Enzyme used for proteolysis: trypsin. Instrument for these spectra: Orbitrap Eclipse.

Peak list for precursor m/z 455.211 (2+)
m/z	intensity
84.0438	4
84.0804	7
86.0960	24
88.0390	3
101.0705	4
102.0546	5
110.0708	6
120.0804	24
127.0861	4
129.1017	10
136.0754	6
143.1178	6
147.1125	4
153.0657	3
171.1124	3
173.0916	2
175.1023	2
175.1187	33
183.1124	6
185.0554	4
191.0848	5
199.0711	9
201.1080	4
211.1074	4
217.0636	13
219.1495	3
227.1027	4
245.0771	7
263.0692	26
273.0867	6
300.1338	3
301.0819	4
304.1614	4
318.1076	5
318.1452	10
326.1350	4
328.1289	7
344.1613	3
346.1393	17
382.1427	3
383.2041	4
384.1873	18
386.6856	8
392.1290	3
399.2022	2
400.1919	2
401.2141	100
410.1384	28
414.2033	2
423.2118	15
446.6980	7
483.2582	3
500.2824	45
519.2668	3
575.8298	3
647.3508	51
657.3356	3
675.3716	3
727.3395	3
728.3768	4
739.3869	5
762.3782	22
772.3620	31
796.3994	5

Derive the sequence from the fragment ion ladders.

Taking the precursor at m/z 455.211 with its charge of 2+, we get a neutral mass of 908.407 Da.

y series, read from the C-terminus, beginning at water plus a proton (19.018):
y1 175.1187: +156.1009 = R
y2 304.1614: +129.0427 = E
y3 401.2141: +97.0527 = P
y4 500.2824: +99.0683 = V
y5 647.3508: +147.0684 = F
y6 762.3782: +115.0274 = D
Gap between the last y ion and the whole peptide (MH+): 147.04 = M(+15.99)

Take a proton (1.007) as the start and read the b series from the N-terminus:
b2 263.0692: +262.0619 = possibly D + M(+15.99), or M + M (order not shown)
b3 410.1384: +147.0692 = F

The assignment is M[Oxidation]DFVPER, and calculation gives its mass as 908.406 Da.

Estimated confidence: very high, 99%
Fragment annotation: y1 = 175.1187; y2 = 304.1614; y3 = 401.2141; y4 = 500.2824; y5 = 647.3508; y6 = 762.3782; b2 = 263.0692; b3 = 410.1384; y3-H2O = 383.2041; y3-NH3 = 384.1873; y4-NH3 = 483.2582; b2-CH4SO = 199.0711; b3-CH4SO = 346.1393; b3-H2O = 392.1290; a3 = 382.1427; parent-CH4SO++ = 423.2118; parent-NH3++ = 446.6980; internal PE = 227.1027; Imm-E-H2O = 84.0438; Imm-D = 88.0390; Imm-E = 102.0546; Imm-F = 120.0804